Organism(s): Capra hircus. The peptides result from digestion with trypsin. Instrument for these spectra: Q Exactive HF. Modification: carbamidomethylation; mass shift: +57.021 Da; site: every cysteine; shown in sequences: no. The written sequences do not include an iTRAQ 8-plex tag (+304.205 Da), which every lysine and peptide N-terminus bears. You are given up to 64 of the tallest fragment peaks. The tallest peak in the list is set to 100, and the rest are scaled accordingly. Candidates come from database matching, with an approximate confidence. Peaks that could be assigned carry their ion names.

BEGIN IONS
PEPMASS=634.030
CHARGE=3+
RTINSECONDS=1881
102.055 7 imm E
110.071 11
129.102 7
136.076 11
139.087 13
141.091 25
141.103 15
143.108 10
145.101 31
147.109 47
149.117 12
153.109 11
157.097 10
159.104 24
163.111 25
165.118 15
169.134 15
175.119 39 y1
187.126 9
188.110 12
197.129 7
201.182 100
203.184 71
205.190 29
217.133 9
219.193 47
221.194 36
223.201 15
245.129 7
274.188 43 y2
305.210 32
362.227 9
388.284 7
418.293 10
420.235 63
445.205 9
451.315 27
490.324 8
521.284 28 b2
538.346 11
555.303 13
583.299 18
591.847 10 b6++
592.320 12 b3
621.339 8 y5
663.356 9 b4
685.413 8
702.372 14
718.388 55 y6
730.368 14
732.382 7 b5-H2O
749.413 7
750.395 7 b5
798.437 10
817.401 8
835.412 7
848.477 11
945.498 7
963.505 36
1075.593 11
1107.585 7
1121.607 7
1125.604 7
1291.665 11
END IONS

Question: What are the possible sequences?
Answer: TDAASKPFAEVR (prob. 98%)

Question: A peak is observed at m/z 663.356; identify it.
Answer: The ion at m/z 663.356 is b4, corresponding to the first 4 residues (TDAA), charge 1+.

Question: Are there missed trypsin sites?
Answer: No.